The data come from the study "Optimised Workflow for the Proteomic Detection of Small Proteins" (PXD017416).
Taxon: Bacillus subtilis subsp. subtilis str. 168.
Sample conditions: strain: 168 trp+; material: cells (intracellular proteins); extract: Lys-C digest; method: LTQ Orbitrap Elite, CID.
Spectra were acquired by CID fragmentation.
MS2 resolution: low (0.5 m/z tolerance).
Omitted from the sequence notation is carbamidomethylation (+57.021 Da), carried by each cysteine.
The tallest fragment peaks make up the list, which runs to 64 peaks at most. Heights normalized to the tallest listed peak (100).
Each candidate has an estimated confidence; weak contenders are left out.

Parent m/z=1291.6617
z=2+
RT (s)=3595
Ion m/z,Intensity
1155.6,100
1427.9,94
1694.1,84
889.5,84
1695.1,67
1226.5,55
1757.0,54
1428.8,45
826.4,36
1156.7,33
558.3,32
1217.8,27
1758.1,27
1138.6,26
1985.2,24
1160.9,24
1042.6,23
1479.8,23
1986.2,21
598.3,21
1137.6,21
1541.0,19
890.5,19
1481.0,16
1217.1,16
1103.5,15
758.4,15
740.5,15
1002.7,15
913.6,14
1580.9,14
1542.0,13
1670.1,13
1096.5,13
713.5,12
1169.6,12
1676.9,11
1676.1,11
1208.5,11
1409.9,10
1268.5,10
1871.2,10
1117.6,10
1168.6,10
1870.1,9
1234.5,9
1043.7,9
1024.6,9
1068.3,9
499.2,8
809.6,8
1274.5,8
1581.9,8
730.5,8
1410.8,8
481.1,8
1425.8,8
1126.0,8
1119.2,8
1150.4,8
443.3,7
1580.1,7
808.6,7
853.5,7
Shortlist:
* DPNTAVDISEIKPVTLPTDEDSIL (98%)
Formula: C112H184N26O43
Calculated mass: 2581.3011 Da
Share of listed intensity explained: 82%
Cleavages seen: 14 of 23
From protein: Threonine synthase (thrC, P04990)
Organism: Bacillus subtilis
Precursor neutral mass: 2581.309 Da
Peptide ends: one end was not made by the enzyme
Labelled peaks:
y8	889.5
y9	1002.7
y10	1103.5
y13	1427.9
y14	1541.0
y15	1670.1
y16	1757.0
y17	1870.1
y18	1985.2
y23²⁺	1234.5
b5	499.2
b6	598.3
b7	713.5
b8	826.4
b9	913.6
b10	1042.6
b11	1155.6
b14	1479.8
b14²⁺	740.5
b15	1580.9
b16	1694.1
b21²⁺	1126.0
b22²⁺	1169.6
b23²⁺	1226.5
y13-H2O	1409.9
b5-H2O	481.1
b8-H2O	808.6
b8-NH3	809.6
b10-H2O	1024.6
b11-H2O	1137.6
b11-NH3	1138.6
b16-H2O	1676.1
y8 isotope	890.5
b10 isotope	1043.7
b11 isotope	1156.7
y13 isotope	1428.8
b14 isotope	1481.0
y14 isotope	1542.0
b15 isotope	1581.9
b16 isotope	1695.1
y16 isotope	1758.1
y17 isotope	1871.2
y18 isotope	1986.2